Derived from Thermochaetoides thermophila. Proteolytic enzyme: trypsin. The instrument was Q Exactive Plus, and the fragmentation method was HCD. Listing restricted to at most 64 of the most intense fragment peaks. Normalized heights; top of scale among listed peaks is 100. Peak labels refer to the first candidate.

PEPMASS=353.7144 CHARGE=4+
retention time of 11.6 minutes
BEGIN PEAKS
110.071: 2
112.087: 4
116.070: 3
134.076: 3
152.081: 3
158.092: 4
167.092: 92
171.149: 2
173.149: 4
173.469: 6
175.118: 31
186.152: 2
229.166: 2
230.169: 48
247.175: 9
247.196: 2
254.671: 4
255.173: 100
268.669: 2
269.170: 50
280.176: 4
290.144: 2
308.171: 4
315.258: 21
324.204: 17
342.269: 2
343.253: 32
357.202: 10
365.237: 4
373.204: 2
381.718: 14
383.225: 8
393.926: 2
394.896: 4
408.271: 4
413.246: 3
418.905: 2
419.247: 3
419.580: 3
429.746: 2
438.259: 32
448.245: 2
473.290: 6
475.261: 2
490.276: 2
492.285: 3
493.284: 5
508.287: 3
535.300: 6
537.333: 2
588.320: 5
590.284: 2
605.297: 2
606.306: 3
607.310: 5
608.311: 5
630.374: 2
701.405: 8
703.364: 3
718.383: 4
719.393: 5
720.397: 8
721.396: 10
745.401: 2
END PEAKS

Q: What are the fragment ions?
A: 175.118: y1, 290.144: y2, 324.204: y3^2, 381.718: y4^2, 438.259: y5^2, 535.300: y6^2, 357.202: y6^3, 343.253: b1, 537.333: b2, 269.170: b2^2, 383.225: b4^2, 413.246: b6^3, 158.092: y1-17, 630.374: y3-17, 745.401: y4-17, 373.204: y4-17^2, 429.746: y5-17^2, 315.258: a1, 588.320: int. DK(+229.16)D, 701.405: int. LDK(+229.16)D, 110.071: imm(H), 112.087: imm(R-17), 230.169: whole tag

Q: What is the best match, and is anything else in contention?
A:
1) (+229.16)-LH(+57.02)LDK(+229.16)DR - 0.90

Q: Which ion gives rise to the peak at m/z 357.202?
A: The ion at m/z 357.202 is y6^3, corresponding to the last 6 residues (HLDKDR), charge 3+.